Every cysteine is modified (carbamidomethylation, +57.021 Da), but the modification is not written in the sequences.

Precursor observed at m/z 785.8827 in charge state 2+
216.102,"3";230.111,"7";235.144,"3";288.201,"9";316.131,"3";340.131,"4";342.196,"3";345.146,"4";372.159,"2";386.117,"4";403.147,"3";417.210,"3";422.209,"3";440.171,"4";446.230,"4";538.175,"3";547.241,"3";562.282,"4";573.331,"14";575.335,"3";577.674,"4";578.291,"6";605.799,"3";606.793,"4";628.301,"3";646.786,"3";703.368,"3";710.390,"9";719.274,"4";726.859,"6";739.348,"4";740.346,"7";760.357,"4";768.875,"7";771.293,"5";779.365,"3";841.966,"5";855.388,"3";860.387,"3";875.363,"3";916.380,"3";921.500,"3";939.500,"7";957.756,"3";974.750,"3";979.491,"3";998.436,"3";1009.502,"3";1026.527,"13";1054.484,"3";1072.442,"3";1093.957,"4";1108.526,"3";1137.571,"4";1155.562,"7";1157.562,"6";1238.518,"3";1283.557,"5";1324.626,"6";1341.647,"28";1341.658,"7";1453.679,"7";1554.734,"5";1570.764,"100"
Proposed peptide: TQWESTQHGVELR
Confidence: 99%
Other candidates: none in contention
Mods: none
Calculated mass: 1569.7536 Da
Error: -1.7 ppm
Matched intensity: 26%
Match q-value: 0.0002
Peaks accounted for:
| m/z | ion |
|---|---|
| 230.111 | b2 |
| 288.201 | y2 |
| 573.331 | y5 |
| 578.291 | y10++ |
| 710.390 | y6 |
| 921.500 | y8-H2O |
| 939.500 | y8 |
| 998.436 | b8 |
| 1009.502 | y9-NH3 |
| 1026.527 | y9 |
| 1137.571 | y10-H2O |
| 1155.562 | y10 |
| 1283.557 | b11 |
| 1324.626 | y11-NH3 |
| 1341.658 | y11 |

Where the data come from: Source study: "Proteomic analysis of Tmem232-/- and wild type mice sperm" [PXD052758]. Sampled organism(s): Mus musculus. Sample details: material: sperm from caudal epididymis; time: 8 weeks old; multiplexed genotypes: Tmem232 knockout and wild type. The peptides result from digestion with trypsin. Instrument for these spectra: timsTOF Pro. Multiply charged fragments may be listed at their singly charged m/z, since the data were charge-deconvoluted.